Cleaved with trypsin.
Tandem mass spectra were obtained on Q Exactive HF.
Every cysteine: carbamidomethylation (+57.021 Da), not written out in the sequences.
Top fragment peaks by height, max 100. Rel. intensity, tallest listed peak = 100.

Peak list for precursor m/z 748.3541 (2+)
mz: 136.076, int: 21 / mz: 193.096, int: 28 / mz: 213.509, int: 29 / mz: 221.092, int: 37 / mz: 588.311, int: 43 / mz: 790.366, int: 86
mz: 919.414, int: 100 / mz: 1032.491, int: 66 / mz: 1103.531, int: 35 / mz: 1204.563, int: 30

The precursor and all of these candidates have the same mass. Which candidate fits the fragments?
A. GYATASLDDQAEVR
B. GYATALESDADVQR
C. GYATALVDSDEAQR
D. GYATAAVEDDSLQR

B; GYATALESDADVQR. Matched fragment ions of the b and y series: 4 for A, 7 for B, 5 for C and 4 for D.

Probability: 99%
Labelled peaks:
y8: 919.414
y7: 790.366
y9: 1032.491
y5: 588.311
b2: 221.092
y10: 1103.531
y11: 1204.563
a2: 193.096
Imm-Y: 136.076